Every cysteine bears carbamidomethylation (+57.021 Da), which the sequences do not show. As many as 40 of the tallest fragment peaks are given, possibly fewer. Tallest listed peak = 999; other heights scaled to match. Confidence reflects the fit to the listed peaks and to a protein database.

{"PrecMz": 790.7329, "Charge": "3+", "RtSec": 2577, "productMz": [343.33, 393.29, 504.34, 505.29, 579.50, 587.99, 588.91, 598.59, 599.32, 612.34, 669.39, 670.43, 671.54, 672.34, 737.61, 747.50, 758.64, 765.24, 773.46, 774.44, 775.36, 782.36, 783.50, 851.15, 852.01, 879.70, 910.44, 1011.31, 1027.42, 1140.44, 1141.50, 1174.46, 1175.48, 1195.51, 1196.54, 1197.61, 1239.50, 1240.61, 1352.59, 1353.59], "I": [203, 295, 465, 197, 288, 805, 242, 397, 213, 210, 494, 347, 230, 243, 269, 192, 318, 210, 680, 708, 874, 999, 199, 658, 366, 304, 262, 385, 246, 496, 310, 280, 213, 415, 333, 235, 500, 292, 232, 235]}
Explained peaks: 587.99 (b12^2+) | 598.59 (y12^2+) | 612.34 (y6) | 669.39 (y7) | 737.61 (b15^2+) | 765.24 (y8-NH3) | 782.36 (y8) | 783.50 (y8 isotope) | 851.15 (b17^2+) | 879.70 (b18^2+) | 1027.42 (y10) | 1174.46 (b12) | 1175.48 (b12 isotope) | 1195.51 (y12) | 1196.54 (y12 isotope)
Proposed peptide: KRPSGSSSSDNAPAMNIGPPTAVK at M+1 (0.75); or KRPSGSSSSDN(deam)APAMNIGPPTAVK (0.05); or none of these (0.20)

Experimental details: The sample material stems from Magallana gigas. Conditions of this sample: material: gill mitochondria; extract: phosphoprotein-enriched mitochondrial proteins. Digest: trypsin. The technique used to fragment the peptides was CID. Fragment masses are of low resolution, good to about 0.5 m/z.